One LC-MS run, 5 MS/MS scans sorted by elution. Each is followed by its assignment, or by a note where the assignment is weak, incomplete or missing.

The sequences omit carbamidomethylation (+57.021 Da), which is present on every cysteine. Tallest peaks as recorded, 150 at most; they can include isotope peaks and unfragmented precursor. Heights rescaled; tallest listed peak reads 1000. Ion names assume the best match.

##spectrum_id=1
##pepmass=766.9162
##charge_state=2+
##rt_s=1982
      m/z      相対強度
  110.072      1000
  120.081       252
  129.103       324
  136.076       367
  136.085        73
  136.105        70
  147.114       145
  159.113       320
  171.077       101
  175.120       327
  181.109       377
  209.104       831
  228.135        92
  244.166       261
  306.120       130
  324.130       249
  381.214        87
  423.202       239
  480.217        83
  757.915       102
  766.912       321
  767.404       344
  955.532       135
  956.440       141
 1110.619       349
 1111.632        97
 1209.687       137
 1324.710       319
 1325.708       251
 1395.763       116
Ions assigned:
110.072  H immonium
209.104  b2
181.109  a2
1110.619  y11
175.120  y1
766.912  parent++
1324.710  y13
1325.708  y13 isotope
324.130  b3
423.202  b4
1209.687  y12
306.120  b3-H2O
1395.763  y14
757.915  parent-H2O++
228.135  internal GVA
480.217  b5
Peptide matches:
1) HADVGVALLANAPER (prob. 0.90)
Modifications: none
Precursor mass error: +4.7 ppm
Explained intensity: 64%
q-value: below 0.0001
Residues whose order the peaks leave open: V6-E14

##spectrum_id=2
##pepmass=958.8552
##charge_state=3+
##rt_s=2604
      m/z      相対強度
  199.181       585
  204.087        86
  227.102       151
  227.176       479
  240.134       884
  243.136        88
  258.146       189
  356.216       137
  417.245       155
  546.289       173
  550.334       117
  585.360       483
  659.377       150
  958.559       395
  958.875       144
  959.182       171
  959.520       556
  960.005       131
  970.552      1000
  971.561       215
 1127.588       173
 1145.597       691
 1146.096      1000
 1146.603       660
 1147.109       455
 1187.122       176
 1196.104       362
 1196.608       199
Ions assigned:
970.552  y9
1146.096  y21++ isotope
240.134  internal EK-H2O
1145.597  y21++
1146.603  y21++ 2nd isotope
199.181  a2
585.360  b5
227.176  b2
1147.109  y21++ 3rd isotope
1196.104  y22++
971.561  y9 isotope
1196.608  y22++ isotope
258.146  internal EK
1187.122  y22-H2O++
546.289  y5
417.245  y4
227.102  internal PE
659.377  y6
356.216  b3
243.136  internal IE
Peptide matches:
1) IIEKTPEIDSYSTEGLKPTLLEGNVK (prob. 0.90)
Modifications: none
Precursor mass error: +5.7 ppm
Explained intensity: 82%
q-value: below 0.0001
From protein: ATP-dependent translocase ABCB1 (Abcb1b, P06795)
Residues whose order the peaks leave open: P6-K17, P18-L20, G23-K26

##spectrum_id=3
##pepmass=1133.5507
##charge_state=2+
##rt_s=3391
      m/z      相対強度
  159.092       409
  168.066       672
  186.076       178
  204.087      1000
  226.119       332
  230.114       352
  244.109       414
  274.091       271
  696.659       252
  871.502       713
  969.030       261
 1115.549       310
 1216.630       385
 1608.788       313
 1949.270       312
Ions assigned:
871.502  y8
244.109  b2
159.092  W immonium
1216.630  y11
1115.549  y10
Peptide matches:
1) GWTQWYDLTEDGTRPQVIT (prob. 0.60)

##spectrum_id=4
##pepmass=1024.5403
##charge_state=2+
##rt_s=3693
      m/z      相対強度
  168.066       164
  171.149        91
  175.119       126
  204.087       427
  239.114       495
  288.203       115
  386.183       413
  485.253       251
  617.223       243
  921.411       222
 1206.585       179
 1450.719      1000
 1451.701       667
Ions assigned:
1450.719  y12
239.114  b2
386.183  b3
485.253  b4
1206.585  y10
175.119  y1
Peptide matches:
1) THFVLPFPVNYIGECVR (prob. 0.90)
Modifications: only the fixed ones
Precursor mass error: +15.2 ppm
Explained intensity: 56%
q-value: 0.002
From protein: Presequence protease, mitochondrial (Pitrm1, Q8K411)
Residues whose order the peaks leave open: T1-H2, P6-F7, P8-V16

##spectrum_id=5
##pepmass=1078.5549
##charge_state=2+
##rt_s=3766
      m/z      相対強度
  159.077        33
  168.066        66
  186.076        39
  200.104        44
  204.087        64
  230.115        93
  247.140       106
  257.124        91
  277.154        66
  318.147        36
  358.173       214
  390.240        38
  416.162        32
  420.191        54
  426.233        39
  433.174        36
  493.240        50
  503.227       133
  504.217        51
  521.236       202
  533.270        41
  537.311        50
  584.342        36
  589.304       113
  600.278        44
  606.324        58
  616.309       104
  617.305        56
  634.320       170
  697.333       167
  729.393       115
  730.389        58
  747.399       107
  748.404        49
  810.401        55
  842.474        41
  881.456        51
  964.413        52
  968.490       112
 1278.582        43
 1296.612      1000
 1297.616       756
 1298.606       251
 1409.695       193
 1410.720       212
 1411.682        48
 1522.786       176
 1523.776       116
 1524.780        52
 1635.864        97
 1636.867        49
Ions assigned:
1296.612  y12
1297.616  y12 isotope
358.173  b4
521.236  b5
1409.695  y13
1522.786  y14
634.320  b6
697.333  y6
503.227  b5-H2O
1523.776  y14 isotope
729.393  b7-H2O
968.490  y9
747.399  b7
616.309  b6-H2O
1635.864  y15
230.115  b3
257.124  internal GAQ
277.154  internal YI
606.324  a6
420.191  internal GAQY
1524.780  y14 2nd isotope
881.456  y8
493.240  a5
537.311  y5
1636.867  y15 isotope
748.404  b7 isotope
200.104  internal AQ
600.278  y11++
842.474  b8-H2O
390.240  internal YIL
159.077  b2
416.162  internal PCAS
Peptide matches:
1) TGAQYILLPCASALCGFSVK (prob. 0.99)
Modifications: only the fixed ones
Precursor mass error: +6.8 ppm
Explained intensity: 76%
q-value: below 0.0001
From protein: Protein FAM234A (Fam234a, Q8C0Z1)
Residues whose order the peaks leave open: T1-G2, C10-A11, A13-L14, G16-K20

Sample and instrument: Sample source (organism): Mus musculus. The study asks how glucose availability shapes the cargo of extracellular vesicles released by gastric cancer cells. GAN-KP mouse gastric cancer cells were cultured in normal glucose, high glucose or long-term high glucose (a model of chronic diabetes), and EVs from the conditioned media were profiled by proteomics and transcriptomics. EVs isolated from conditioned media of GAN-KP cells; proteins analysed by LC-MS/MS on a Q Exactive and searched against SwissProt Mus musculus. Experimental condition: strain: GAN-KP gastric cancer cells; material: extracellular vesicles from conditioned medium. The sample was digested using trypsin. These spectra were measured on Q Exactive.